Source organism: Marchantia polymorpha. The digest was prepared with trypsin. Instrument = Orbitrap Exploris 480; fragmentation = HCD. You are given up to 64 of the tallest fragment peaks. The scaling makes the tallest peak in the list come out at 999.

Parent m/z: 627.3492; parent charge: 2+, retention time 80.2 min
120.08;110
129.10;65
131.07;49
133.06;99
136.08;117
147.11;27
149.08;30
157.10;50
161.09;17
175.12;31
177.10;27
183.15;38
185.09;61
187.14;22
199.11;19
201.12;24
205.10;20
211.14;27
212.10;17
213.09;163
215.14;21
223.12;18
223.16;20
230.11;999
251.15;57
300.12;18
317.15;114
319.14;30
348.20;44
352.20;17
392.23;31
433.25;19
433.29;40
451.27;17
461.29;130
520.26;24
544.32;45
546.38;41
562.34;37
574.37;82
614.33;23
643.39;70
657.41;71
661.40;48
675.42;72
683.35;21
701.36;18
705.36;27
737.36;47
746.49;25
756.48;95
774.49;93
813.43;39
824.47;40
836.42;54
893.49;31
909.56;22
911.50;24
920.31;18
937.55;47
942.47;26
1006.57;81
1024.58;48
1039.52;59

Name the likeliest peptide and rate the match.
IPIHLTVYSPN
Confidence in the match: 0.98
Close rivals: none found

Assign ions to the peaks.
230.11 = y2; 213.09 = y2-NH3; 461.29 = b4; 136.08 = immonium Y; 317.15 = y3; 133.06 = y1; 756.48 = b7-H2O; 774.49 = b7; 574.37 = b5; 1006.57 = b9-H2O; 675.42 = b6; 657.41 = b6-H2O; 185.09 = int SP; 251.15 = int IH; 157.10 = int SP-CO; 1024.58 = b9; 661.40 = int PIHLTV; 937.55 = b8; 348.20 = int PIH; 546.38 = a5; 433.29 = a4; 183.15 = a2; 562.34 = int PIHLT; 211.14 = b2; 746.49 = a7; 201.12 = int TV; 909.56 = a8; 187.14 = int LT-CO; 215.14 = int LT; 223.16 = int IH-CO; 300.12 = y3-NH3; 352.20 = int HLT; 212.10 = y2-H2O; 451.27 = int HLTV

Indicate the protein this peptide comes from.
Dynamin-related protein 1E (Mp_4g10080, A0AAF6B8B5), residues 123 to 133; number of other genes with the same peptide: 1.

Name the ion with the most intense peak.
The ion y2 accounts for m/z 230.11: the last 2 residues (PN), charge 1+.

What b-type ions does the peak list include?
b2, b4, b5, b6, b7, b8 and b9.

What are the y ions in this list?
y1, y2 and y3.